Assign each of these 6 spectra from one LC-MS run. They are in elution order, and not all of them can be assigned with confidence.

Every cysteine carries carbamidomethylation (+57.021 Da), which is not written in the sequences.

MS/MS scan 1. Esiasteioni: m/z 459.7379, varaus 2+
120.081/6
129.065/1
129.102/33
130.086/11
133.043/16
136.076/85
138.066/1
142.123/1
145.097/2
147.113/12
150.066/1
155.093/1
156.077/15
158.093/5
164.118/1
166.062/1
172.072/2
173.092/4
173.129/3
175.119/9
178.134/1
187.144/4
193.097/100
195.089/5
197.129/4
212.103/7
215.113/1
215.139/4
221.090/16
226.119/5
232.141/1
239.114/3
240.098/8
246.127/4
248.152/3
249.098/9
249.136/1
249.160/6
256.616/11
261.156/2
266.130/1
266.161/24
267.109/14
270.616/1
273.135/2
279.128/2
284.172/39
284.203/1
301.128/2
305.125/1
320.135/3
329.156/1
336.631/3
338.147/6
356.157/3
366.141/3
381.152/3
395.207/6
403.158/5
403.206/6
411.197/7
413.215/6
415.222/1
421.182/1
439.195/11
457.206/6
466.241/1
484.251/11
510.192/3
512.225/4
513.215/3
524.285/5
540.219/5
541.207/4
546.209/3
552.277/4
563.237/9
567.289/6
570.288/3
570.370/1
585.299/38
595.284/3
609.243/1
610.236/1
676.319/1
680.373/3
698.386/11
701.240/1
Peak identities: 129.10 = y1-H2O, 130.09 = y1-NH3, 136.08 = Y immonium, 145.10 = internal TA-CO, 147.11 = y1, 173.09 = internal TA, 187.14 = internal IT-CO, 193.10 = a2, 197.13 = internal IT-H2O, 215.14 = internal IT, 221.09 = b2, 239.11 = internal EH-CO, 249.10 = internal EH-H2O, 266.16 = y2-H2O, 267.11 = internal EH, 284.17 = y2, 320.14 = internal AEH-H2O, 338.15 = internal AEH, 395.21 = y3-H2O, 413.22 = y3, 415.22 = internal ITAE, 439.20 = internal TAEH, 466.24 = y4-H2O, 484.25 = y4, 567.29 = y5-H2O, 585.30 = y5, 680.37 = y6-H2O, 698.39 = y6
Ranked matches:
1. GYITAEHK (confidence 98%)
Modifications: none
Elemental formula: C41H63N11O13
Mass error: +0.6 ppm

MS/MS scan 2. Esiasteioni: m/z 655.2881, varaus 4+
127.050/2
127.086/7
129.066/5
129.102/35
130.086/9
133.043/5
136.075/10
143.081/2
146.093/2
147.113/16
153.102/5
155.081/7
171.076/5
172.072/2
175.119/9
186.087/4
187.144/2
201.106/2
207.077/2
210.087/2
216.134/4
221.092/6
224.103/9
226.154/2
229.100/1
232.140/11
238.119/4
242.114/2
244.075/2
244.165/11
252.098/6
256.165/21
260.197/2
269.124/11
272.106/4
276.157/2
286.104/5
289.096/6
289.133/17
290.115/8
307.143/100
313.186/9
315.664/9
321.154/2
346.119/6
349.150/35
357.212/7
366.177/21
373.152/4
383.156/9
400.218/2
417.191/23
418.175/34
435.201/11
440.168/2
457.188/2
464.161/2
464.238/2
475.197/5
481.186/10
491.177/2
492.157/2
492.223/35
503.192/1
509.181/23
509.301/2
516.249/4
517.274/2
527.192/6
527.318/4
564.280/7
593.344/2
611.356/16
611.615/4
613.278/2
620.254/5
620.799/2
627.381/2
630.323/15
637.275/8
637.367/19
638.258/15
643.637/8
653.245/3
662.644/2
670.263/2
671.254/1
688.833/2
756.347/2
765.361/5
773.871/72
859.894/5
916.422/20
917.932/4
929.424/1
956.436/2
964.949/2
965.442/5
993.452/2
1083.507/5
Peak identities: nothing assigned
Ranked matches: unidentified

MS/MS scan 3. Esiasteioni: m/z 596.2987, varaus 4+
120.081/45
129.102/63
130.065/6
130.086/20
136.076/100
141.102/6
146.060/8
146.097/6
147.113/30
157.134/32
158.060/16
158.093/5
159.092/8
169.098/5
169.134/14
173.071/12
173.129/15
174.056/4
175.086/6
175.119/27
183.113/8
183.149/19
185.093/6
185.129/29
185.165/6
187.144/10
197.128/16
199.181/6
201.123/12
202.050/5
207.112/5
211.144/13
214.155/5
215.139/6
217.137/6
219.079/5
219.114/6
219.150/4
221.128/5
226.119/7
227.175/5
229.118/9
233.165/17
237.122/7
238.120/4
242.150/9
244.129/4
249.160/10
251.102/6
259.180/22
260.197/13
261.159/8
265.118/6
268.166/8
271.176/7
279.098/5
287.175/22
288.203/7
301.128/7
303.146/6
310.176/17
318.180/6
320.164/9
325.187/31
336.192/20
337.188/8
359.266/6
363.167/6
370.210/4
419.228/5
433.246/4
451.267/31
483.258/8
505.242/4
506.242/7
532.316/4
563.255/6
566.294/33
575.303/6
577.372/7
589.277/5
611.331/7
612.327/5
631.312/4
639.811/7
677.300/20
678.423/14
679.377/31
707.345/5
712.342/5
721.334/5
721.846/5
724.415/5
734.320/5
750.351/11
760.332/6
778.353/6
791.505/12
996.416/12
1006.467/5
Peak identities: 136.08 = Y immonium, 158.09 = y1-NH3, 175.12 = y1, 201.12 = a2, 229.12 = b2, 271.18 = y2-NH3, 288.20 = y2, 451.27 = y3, 566.29 = y4, 589.28 = b9^2, 639.81 = b10^2, 679.38 = y5, 712.34 = b11-H2O^2, 721.33 = b11^2
Ranked matches:
1. LDKNDKYHYTYYVLDYIR (confidence 98%)
Modifications: none
Elemental formula: C112H160N26O32
Mass error: -1.5 ppm

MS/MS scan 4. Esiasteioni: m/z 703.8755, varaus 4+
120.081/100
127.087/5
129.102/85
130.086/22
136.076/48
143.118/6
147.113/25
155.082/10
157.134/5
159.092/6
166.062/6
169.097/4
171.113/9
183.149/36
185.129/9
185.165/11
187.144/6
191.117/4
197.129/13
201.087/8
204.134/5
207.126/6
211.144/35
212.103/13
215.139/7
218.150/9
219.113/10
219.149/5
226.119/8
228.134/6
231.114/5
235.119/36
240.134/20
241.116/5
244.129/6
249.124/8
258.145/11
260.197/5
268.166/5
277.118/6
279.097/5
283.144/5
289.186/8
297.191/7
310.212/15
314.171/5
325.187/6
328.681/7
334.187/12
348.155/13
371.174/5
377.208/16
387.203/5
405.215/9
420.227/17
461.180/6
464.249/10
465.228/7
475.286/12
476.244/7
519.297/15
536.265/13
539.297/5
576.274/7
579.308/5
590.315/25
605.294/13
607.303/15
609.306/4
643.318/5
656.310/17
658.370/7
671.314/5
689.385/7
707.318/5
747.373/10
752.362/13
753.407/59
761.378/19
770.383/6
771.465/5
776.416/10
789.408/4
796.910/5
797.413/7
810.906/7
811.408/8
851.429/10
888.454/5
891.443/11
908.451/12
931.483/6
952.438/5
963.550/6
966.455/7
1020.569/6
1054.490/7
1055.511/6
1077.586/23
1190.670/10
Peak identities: nothing assigned
Ranked matches: no confident match

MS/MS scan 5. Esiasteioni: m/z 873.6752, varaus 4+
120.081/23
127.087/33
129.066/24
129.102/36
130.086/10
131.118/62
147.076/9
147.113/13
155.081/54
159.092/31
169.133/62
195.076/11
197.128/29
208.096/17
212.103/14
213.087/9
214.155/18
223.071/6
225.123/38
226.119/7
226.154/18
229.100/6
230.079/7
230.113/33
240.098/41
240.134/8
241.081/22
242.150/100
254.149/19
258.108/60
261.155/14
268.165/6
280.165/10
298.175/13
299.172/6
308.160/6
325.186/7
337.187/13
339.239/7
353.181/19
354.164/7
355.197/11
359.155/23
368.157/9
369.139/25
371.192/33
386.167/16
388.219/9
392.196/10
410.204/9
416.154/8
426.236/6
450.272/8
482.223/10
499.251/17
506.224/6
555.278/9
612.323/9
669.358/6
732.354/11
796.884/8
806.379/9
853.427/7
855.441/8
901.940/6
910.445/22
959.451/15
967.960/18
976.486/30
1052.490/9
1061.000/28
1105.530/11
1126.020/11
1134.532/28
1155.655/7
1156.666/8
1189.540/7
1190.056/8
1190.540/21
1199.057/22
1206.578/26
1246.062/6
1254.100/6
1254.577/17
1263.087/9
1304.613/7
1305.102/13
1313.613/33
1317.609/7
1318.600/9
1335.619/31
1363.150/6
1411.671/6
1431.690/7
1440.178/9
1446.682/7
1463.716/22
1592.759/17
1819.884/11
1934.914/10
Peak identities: nothing assigned
Ranked matches: unknown

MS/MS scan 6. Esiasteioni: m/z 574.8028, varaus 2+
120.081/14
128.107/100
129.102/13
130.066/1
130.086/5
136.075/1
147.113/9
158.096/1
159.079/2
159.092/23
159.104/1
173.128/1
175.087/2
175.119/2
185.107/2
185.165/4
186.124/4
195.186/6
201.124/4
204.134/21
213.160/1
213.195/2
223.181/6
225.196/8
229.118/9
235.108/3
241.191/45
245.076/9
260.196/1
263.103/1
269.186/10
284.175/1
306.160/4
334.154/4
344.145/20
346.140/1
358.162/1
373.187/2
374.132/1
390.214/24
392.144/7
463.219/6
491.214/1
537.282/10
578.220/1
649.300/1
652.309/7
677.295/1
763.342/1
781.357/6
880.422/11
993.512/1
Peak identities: nothing assigned
Ranked matches: not identified

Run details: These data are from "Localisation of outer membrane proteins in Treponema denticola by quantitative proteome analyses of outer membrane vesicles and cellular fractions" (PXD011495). Species of origin: Treponema denticola ATCC 35405. Sample conditions: strain: ATCC 35405. Digestion enzyme: trypsin. The spectra were recorded on Q Exactive.